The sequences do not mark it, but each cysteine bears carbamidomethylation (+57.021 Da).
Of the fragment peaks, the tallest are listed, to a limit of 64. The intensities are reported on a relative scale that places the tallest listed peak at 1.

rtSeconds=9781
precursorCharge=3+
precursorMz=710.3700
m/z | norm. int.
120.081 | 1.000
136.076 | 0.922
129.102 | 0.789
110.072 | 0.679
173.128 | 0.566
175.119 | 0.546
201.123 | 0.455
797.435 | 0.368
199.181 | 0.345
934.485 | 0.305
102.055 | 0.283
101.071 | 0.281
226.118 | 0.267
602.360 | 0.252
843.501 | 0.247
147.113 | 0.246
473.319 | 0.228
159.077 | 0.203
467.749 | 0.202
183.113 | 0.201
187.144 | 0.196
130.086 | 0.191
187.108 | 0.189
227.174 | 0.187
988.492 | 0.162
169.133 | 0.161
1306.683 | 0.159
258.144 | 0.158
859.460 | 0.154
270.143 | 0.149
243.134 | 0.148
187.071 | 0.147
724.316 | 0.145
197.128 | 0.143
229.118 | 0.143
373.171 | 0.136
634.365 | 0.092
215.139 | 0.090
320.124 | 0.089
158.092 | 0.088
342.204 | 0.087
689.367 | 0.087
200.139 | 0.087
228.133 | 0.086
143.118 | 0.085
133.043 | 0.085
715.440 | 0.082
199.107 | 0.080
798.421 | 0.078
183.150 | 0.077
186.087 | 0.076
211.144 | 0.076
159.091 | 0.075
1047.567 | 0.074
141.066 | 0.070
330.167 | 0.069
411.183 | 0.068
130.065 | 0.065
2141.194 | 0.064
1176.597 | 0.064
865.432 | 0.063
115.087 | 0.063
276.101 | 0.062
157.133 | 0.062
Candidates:
- VTSIM[Oxidation]QFGCFVQLEGLRK (0.90)
Formula: C94H153N25O27S2 | Theoretical neutral mass: 2128.0809 Da | Share of listed intensity explained: 40% | Cleavages seen: 7 of 17 | Species: Homo sapiens | Precursor neutral mass: 2128.088 Da
Annotation:
120.081 → immonium F
129.102 → y(1)-H2O
173.128 → a(2)
201.123 → b(2)
102.055 → immonium E
101.071 → immonium Q
602.360 → y(5)
843.501 → y(7)
147.113 → y(1)
473.319 → y(4)
183.113 → b(2)-H2O
130.086 → y(1)-NH3
1306.683 → y(11)
270.143 → b(3)-H2O
200.139 → y(3)-NH3^2
133.043 → immonium C(cam)
715.440 → y(6)

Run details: The specimen is from Homo sapiens. Experimental condition: strain: HUVEC (primary human umbilical vein endothelial cells); material: endothelial cells; treatment: interleukin 1-beta; extract: nuclear protein fraction; method: label-free DDA, Q Exactive. The protease here was trypsin. Peptides were fragmented with HCD.